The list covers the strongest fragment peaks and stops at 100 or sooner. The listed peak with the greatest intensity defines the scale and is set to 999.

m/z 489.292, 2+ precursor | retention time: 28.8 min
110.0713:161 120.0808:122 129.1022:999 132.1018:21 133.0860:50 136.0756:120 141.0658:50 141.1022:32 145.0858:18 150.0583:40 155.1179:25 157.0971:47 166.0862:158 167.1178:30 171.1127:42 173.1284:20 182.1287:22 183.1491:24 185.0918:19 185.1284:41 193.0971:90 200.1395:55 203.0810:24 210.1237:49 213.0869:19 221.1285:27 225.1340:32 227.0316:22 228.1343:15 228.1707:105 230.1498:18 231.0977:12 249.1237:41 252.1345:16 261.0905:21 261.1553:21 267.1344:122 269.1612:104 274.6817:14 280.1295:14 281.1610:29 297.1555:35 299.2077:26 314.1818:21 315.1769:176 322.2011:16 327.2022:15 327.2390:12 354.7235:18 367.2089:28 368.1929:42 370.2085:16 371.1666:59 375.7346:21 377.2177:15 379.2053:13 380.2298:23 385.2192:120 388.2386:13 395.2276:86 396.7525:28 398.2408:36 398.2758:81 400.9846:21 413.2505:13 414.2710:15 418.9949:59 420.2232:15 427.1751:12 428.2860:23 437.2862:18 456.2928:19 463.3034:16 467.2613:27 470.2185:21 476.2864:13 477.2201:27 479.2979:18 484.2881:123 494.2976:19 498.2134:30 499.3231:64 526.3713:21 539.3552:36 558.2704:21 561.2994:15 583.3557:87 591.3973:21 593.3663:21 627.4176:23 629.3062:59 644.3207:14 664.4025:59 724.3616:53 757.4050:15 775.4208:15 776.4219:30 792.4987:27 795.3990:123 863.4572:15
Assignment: NAKAVVKTF (prob. 0.99)
Chemical formula: C45H76N12O12
Calculated monoisotopic mass: 976.5706 Da
Backbone bonds with an ion: 7 of 8
From protein: CD81 antigen (CD81, P60033)
Position in protein: 142-150
Organism: Homo sapiens
Annotated peaks:
  120.0808 immonium F
  166.0862 y(1)+
  249.1237 y(2)-H2O+
  267.1344 y(2)+
  297.1555 b(3)-NH3+
  299.2077 internal KAV
  314.1818 b(3)+
  327.2390 internal VVK
  367.2089 b(4)-H2O+
  368.1929 b(4)-NH3+
  377.2177 y(3)-H2O+
  385.2192 b(4)+
  388.2386 y(7)-NH3++
  395.2276 y(3)+
  396.7525 y(7)++
  398.2408 b(8)-NH3++
  398.2758 internal KAVV
  428.2860 internal VVKT
  456.2928 a(5)+
  467.2613 b(5)-NH3+
  476.2864 y(4)-H2O+
  484.2881 b(5)+
  494.2976 y(4)+
  583.3557 b(6)+
  593.3663 y(5)+
  664.4025 y(6)+
  792.4987 y(7)+

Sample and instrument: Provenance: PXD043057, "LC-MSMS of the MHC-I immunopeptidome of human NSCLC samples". The biological material was derived from Homo sapiens. The sample: material: lung tumor tissue; clinical group: non-small cell lung carcinoma; extract: MHC class I immunoprecipitation (W6/32), eluted peptides. Proteolytic digestion was not part of the sample preparation. Instrument of acquisition: orbitrap.